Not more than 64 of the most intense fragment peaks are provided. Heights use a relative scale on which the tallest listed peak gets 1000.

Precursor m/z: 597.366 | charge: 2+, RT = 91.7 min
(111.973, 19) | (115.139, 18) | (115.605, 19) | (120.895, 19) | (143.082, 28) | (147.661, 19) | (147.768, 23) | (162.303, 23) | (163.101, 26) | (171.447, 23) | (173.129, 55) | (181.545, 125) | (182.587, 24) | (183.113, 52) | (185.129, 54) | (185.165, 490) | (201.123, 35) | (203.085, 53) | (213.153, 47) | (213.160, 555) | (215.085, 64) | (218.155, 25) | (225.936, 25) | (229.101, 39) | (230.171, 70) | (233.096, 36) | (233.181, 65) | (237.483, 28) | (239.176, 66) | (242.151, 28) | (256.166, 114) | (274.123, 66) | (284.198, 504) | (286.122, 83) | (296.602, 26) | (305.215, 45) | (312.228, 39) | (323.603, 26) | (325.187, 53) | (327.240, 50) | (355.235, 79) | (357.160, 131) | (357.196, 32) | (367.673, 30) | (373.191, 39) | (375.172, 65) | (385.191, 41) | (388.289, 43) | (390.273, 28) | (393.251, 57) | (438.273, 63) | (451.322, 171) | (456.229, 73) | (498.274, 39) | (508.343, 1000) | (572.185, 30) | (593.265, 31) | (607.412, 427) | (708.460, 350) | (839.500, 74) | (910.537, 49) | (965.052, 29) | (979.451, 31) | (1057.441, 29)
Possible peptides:
1) VIAAMTVGK(+304.21) (0.99)
Modifications: a TMTpro tag on K9
Elemental formula: C47[13C]7H97N11[15N]2O14S
Bonds covered: 7 of 8
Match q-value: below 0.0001
Protein match: AP-2 complex subunit beta (Ap2b1, Q9DBG3)
Protein's organism: Mus musculus
Precursor neutral mass: 1192.717 Da
Fragment matches: [(143.08, "int AA"), (173.13, "int TV-CO"), (183.11, "int TV-H2O"), (185.13, "int IA"), (185.17, "a2"), (201.12, "int TV"), (203.09, "int AM"), (213.16, "b2"), (215.09, "int MT-H2O"), (233.10, "int MT"), (256.17, "int IAA"), (274.12, "int AAM"), (284.20, "b3"), (305.22, "tag ion"), (327.24, "a4"), (355.24, "b4"), (375.17, "int AAMT"), (451.32, "y1"), (508.34, "y2"), (607.41, "y3"), (708.46, "y4"), (839.50, "y5"), (910.54, "y6")]

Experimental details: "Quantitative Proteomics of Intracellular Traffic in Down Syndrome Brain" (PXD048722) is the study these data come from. The sample was taken from Mus musculus. Cortex synaptic (Triton-insoluble) fraction; urea/thiourea extraction, barocycler trypsin digestion, TMTpro 16plex labelling, high-pH reversed-phase fractionation with concatenation; nanoLC C18 on Orbitrap Eclipse with FAIMS (CV -45/-60/-75), HCD MS2. Recorded for this sample: strain: Ts65Dn x B6C3F1 offspring; material: cerebral cortex synaptic fraction; extract: Triton-insoluble synaptic fraction. Protein digestion was performed with trypsin.